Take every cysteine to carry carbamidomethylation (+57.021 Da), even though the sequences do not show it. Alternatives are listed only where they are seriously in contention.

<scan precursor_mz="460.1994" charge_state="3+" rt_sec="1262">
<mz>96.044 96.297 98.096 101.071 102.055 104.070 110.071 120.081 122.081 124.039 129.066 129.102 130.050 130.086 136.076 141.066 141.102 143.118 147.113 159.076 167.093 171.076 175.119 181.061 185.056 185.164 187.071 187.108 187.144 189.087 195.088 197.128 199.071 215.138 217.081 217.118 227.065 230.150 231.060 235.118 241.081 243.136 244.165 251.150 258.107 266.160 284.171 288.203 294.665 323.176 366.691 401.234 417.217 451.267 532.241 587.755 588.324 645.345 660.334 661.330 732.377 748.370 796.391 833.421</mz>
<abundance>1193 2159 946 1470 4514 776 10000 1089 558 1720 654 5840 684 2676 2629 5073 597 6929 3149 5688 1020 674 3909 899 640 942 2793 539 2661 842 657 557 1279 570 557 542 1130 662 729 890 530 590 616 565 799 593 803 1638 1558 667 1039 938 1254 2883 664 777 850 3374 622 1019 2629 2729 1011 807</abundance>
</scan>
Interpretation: GEEDDTSGHYLR
Certainty: 99%
Mods: none | Elemental formula: C56H83N17O24 | Bond coverage: 9 of 11 | Precursor neutral mass: 1377.576 Da | Order not shown by the fragments: G1-E2
Assignments:
102.055 → Imm-E
110.071 → Imm-H
136.076 → Imm-Y
159.076 → a2
175.119 → y1
187.071 → b2
288.203 → y2
294.665 → y4^2
323.176 → y5^2
366.691 → y6^2
417.217 → y7^2
451.267 → y3
532.241 → y9^2
587.755 → y10-H2O^2
588.324 → y4
645.345 → y5
732.377 → y6
833.421 → y7

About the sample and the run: Sample origin: Escherichia coli. Digestion of the proteins employed trypsin. The peptide ions were fragmented by HCD; the mass spectrometer was Q Exactive.